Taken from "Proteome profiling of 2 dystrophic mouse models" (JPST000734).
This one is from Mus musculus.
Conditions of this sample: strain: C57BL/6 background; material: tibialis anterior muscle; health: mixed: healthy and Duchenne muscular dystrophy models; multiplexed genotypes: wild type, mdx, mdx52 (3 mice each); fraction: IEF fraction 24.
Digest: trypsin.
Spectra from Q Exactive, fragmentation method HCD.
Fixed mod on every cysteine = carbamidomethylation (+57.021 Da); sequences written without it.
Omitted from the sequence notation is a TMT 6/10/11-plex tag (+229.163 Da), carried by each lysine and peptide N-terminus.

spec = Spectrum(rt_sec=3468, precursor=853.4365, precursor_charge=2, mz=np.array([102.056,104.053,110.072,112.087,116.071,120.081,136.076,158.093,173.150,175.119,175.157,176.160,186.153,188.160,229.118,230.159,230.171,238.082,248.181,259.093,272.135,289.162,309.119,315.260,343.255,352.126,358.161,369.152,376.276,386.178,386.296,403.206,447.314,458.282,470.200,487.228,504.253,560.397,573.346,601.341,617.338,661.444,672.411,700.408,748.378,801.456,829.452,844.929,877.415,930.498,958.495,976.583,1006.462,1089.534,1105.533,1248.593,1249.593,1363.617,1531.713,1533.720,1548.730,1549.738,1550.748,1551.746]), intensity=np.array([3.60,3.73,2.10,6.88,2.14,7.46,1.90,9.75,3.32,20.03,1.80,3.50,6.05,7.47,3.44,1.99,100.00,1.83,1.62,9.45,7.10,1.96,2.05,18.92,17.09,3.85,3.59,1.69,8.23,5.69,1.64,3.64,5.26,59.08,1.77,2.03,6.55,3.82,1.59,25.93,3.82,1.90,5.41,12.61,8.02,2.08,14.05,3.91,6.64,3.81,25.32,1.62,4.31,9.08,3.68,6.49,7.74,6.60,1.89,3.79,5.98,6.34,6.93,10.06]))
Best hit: IDE(+14.02)VEEMLTNNR
Match confidence: 90%
PTMs: methylation on E3
Error: +1.7 ppm
Taxon: Mus musculus
Measured neutral mass: 1704.858 Da
Order not fixed by the main ion series: none
Annotated peaks:
y1 +R	175.119
y2 +N	289.162
y3 +N	403.206
y4 +T	504.253
y5 +L	617.338
y6 +M	748.378
y7 +E	877.415
y8 +E	1006.462
y9 +V	1105.533
y10 +E(+14.02)	1248.593
y11 +D	1363.617
b1 +I	343.255
b2 +D	458.282
b3 +E(+14.02)	601.341
b4 +V	700.408
b5 +E	829.452
b6 +E	958.495
b7 +M	1089.534
y1-NH3	158.093
y2-NH3	272.135
y3-NH3	386.178
y4-NH3	487.228
a1	315.260
a3	573.346
a4	672.411
a5	801.456
a6	930.498
precursor-NH3++	844.929
int(VE)	229.118
int(DE(+14.02))	259.093
int(DE(+14.02)V)	358.161
imm(E)	102.056
imm(M)	104.053
imm(R-NH3)	112.087
cleaved tag	230.171
y10 13C	1249.593